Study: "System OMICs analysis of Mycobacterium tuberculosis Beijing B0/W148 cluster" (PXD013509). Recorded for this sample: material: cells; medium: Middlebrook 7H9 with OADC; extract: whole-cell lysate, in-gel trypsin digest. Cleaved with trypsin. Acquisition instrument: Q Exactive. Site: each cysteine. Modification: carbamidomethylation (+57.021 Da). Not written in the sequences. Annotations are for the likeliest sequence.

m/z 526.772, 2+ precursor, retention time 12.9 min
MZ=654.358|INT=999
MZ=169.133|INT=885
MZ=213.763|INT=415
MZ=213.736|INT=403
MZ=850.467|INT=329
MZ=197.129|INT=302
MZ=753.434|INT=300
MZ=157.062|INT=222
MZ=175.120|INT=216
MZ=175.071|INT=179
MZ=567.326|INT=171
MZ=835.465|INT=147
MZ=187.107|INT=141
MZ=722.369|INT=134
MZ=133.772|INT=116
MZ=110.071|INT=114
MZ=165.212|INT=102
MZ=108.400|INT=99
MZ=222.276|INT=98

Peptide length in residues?
Residues: 9.

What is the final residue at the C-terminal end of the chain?
Lysine (K).

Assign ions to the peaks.
567.326 -> y(4); 654.358 -> y(5); 753.434 -> y(6); 850.467 -> y(7); 175.071 -> a(2)

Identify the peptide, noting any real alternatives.
SDPVSYTRK (firm)

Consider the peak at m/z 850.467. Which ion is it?
The signal at m/z 850.467 is annotated y(7): the last 7 residues (PVSYTRK), charge 1+.

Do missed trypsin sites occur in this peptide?
Yes, 1; the enzyme did not cut after R8.

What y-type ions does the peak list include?
y4, y5, y6 and y7.

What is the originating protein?
Enoyl-CoA hydratase EchA3 (echA3, A0A2I7W4I2), residues 2 to 10.